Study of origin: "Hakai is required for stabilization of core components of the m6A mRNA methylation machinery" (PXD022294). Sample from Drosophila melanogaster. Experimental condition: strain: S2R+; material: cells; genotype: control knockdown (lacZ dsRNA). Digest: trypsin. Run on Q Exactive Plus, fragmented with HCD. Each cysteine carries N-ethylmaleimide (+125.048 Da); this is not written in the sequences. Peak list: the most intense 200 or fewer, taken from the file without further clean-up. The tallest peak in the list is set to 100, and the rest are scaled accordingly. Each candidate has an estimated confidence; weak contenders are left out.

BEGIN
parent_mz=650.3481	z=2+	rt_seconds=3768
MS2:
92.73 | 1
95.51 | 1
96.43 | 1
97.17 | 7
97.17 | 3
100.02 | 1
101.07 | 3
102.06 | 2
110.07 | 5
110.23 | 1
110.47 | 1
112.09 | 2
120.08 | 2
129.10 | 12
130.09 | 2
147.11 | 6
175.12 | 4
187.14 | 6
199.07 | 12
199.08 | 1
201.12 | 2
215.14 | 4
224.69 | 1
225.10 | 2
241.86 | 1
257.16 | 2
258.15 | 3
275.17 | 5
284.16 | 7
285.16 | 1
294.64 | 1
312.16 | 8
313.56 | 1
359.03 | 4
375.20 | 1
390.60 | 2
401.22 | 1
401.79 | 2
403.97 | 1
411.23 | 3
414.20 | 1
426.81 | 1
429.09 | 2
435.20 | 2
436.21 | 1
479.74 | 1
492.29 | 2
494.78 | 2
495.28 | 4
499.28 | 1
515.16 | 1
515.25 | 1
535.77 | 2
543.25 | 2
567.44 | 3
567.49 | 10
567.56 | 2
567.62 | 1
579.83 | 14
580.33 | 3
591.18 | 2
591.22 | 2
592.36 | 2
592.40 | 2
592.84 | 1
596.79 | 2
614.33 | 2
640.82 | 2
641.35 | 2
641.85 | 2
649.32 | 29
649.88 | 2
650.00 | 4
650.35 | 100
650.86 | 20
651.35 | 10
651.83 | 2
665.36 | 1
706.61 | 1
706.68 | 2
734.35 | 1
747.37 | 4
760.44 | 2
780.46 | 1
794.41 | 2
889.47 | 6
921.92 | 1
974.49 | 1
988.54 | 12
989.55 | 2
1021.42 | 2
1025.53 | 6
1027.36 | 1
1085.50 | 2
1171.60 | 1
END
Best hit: [Delta:H(2)C(2)]-DGIVETRVEQK (prob. 0.85)
Modifications: an acetaldehyde adduct on the N-terminus
Calculated mass: 1298.6830 Da
Precursor mass error: -1.1 ppm
Intensity explained: 57%
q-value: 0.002
Observed mass: 1298.682 Da
Order not shown by the fragments: T6-E9
Annotated peaks: 101.07: imm Q, 102.06: imm E, 112.09: imm R-NH3, 129.10: y1-H2O, 130.09: y1-NH3, 147.11: y1, 199.07: b2, 257.16: y2-H2O, 258.15: y2-NH3, 275.17: y2, 284.16: a3, 285.16: a3 M+1, 312.16: b3, 411.23: b4, 494.78: y8(2+), 579.83: y10(2+), 580.33: y10(2+) M+1, 641.35: precursor-H2O(2+), 641.85: precursor-H2O(2+) M+1, 650.35: precursor(2+), 650.86: precursor(2+) M+1, 760.44: y6, 889.47: y7, 988.54: y8, 989.55: y8 M+1, 1025.53: b9